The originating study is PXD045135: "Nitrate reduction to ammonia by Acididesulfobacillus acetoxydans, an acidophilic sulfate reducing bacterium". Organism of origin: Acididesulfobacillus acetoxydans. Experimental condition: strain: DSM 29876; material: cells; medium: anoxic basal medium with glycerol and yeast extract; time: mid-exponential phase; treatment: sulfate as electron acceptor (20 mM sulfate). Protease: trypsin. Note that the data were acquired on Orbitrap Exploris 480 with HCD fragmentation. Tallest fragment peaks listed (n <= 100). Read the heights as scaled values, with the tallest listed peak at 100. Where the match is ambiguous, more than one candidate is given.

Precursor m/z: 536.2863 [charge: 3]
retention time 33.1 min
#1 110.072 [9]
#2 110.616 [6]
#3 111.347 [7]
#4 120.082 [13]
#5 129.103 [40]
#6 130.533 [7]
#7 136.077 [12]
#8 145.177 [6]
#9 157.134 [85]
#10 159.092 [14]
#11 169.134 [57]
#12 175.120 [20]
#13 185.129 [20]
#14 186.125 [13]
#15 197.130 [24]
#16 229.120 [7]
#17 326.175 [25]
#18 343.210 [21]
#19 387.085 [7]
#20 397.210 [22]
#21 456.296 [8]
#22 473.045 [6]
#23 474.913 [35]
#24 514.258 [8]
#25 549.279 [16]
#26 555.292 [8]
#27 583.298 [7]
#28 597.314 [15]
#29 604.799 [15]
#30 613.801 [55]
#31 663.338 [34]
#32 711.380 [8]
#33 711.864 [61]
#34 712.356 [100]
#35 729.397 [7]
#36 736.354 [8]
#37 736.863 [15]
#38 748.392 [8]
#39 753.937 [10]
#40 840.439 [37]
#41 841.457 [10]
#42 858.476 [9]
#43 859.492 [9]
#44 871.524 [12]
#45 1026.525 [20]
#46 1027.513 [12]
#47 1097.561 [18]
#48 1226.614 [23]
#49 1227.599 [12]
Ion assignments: 175.12 y1+; 597.31 y4+; 840.44 y6+; 1026.53 y7+; 1097.56 y8+; 549.28 y8++; 1226.61 y9+; 613.80 y9++; 663.34 y10++; 711.86 y11++; 474.91 y11+++; 185.13 b2+; 604.80 y9-H2O++; 157.13 a2+; 169.13 internal-PV-CO; 197.13 internal-PV; 229.12 internal-VE; 326.18 internal-PVE; 397.21 internal-PVEA; 711.38 internal-PVEAWK; 120.08 immonium F; 159.09 immonium W
Shortlist:
1. AIPVEAWKDFQFR: firm, 99%
Calculated mass: 1605.8304 Da
Precursor error: +4.2 ppm
Matched intensity: 62%
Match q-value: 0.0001
From protein: Flagellar Assembly Protein A N-terminal region domain-containing protein (DEACI_0234, A0A8S0WHV0)
Residues whose order the peaks leave open: A1-I2, K8-D9, F10-F12